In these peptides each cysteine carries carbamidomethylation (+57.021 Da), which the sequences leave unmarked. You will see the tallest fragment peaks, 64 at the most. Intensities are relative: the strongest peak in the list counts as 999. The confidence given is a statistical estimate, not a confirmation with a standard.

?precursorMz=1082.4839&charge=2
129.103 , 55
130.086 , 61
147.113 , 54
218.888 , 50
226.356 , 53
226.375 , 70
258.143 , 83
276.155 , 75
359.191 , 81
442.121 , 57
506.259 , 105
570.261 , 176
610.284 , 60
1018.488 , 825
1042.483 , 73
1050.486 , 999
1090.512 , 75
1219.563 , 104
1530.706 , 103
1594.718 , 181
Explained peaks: 147.113: y1, 276.155: y2, 570.261: y4, 1090.512: b9, 1219.563: b10, 610.284: b10^2, 1594.718: b13, 129.103: y1-18, 130.086: y1-17, 258.143: y2-18, 359.191: y3-64, 506.259: y4-64, 1530.706: b13-64, 1050.486: precursor-64^2
Leading candidate: LAEQAERYEEM[+15.9949]VEFM[+15.9949]EK [90%]
Mods: oxidation on M11 and oxidation on M15
Calculated monoisotopic mass: 2162.9500 Da
Mass error: +1.5 ppm
Matched intensity: 66%
Bond coverage: 5 of 16
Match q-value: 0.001
Precursor neutral mass: 2162.953 Da

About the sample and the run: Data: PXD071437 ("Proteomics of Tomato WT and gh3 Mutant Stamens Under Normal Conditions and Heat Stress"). Organism(s): Solanum lycopersicum. Experimental condition: strain: Micro-Tom; material: stamens from 10 mm floral buds. Cleaved with trypsin. The instrument used was Q Exactive.